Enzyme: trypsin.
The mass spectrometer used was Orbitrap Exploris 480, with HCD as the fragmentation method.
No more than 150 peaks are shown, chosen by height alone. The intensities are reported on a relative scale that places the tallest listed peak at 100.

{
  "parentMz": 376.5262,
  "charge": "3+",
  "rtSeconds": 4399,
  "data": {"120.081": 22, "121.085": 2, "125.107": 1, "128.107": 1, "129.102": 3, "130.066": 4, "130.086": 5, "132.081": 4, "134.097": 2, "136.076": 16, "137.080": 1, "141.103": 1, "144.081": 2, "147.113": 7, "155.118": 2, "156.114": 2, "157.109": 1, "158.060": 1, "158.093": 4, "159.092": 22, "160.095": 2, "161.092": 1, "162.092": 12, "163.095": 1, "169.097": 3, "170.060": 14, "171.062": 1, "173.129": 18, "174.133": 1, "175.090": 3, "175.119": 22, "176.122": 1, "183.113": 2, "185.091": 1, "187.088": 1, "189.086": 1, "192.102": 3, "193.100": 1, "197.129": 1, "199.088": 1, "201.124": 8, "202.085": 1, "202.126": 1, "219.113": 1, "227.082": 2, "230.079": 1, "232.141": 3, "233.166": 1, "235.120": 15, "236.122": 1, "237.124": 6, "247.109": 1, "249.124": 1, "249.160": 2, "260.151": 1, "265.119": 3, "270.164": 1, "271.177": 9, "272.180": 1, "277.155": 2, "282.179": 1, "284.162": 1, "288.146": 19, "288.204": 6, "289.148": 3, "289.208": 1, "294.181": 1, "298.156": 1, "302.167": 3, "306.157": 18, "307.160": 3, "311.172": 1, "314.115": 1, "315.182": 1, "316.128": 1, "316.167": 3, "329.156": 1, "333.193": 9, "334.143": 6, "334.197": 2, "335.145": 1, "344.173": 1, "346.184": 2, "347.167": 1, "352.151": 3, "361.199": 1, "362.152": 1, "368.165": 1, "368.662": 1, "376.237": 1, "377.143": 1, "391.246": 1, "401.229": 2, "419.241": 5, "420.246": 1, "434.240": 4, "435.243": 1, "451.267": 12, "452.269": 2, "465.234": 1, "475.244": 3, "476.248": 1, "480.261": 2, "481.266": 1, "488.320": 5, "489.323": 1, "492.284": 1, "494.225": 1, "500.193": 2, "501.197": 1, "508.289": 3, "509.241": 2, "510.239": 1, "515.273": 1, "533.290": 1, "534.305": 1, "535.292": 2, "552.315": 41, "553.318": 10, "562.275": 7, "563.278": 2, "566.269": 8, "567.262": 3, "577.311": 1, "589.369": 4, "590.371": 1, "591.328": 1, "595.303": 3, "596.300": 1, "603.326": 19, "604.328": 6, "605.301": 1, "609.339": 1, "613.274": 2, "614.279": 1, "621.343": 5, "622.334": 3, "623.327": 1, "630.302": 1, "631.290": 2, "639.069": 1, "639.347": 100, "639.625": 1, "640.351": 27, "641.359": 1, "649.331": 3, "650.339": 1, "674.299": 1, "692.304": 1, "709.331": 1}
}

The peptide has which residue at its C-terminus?
K = lysine.

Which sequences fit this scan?
HPALNDFWK
Conf.: 99%

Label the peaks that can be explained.
120.081  Imm-F
121.085  Imm-F M+1
129.102  y1-H2O
130.086  y1-NH3
147.113  y1
159.092  Imm-W
160.095  Imm-W M+1
235.120  b2
236.122  b2 M+1
288.146  b3-H2O
289.148  b3-H2O M+1
306.157  b3
307.160  b3 M+1
315.182  y2-H2O
316.167  y2-NH3
333.193  y2
334.197  y2 M+1
391.246  a4
401.229  b4-H2O
419.241  b4
420.246  b4 M+1
480.261  y3
481.266  y3 M+1
515.273  b5-H2O
533.290  b5
630.302  b6-H2O
631.290  b6-NH3
692.304  y5-NH3
709.331  y5